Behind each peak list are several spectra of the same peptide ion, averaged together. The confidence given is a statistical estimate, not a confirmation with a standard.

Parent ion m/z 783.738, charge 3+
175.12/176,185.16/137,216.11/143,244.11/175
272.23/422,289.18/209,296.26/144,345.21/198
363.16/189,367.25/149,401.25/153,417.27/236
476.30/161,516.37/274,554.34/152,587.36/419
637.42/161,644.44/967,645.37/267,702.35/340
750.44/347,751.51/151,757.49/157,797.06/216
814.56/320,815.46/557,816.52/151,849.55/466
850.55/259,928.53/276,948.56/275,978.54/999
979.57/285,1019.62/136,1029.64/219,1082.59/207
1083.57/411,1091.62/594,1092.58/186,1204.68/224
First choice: ASHPMLLVVAGDETNGLGAVQGGR, probability 0.99
Residues whose order the peaks leave open: A1-H3, P4-L7, G11-E13
What each peak is:
- 175.12: y1
- 289.18: y3
- 417.27: y4
- 516.37: y5
- 587.36: y6
- 644.44: y7
- 757.49: y8
- 814.56: y9
- 928.53: y10
- 1029.64: y11
- 296.26: b3
- 750.44: b7
- 849.55: b8
- 948.56: b9
- 1019.62: b10
- 797.06: b16^2
- 702.35: b14-18^2
- 637.42: b6 or y13^2
- 645.37: y7 M+1
- 751.51: b7 M+1
- 850.55: b8 M+1

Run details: organism=Zea mays. The method of fragmentation was HCD. Fragment tolerance: 0.5 m/z.